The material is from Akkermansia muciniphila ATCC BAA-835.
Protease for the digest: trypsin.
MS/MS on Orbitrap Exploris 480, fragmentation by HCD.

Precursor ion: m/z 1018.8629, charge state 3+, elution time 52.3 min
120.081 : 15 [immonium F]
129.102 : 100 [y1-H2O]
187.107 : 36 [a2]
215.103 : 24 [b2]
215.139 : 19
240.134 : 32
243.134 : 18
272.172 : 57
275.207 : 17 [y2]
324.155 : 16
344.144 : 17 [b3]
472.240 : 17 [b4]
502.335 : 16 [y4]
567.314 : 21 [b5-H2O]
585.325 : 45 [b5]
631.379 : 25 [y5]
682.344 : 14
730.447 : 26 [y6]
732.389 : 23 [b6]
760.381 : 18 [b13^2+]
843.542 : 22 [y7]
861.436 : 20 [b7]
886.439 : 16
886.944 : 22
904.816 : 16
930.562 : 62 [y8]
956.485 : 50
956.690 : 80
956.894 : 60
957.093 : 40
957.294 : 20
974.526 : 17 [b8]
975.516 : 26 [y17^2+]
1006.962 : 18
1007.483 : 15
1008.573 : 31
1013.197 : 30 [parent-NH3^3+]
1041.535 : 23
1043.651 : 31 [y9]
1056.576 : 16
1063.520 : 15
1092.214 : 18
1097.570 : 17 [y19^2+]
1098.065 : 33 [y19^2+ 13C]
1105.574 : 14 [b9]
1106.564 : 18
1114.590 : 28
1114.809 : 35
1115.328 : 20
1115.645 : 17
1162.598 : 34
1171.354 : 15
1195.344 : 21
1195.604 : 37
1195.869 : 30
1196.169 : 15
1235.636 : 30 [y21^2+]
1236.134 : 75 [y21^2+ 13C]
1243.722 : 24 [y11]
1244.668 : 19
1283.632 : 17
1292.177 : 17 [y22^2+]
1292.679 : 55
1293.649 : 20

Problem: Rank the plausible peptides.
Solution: DVEKLFELMNGKDYEEALSLVENLKK
Confidence in the match: 99%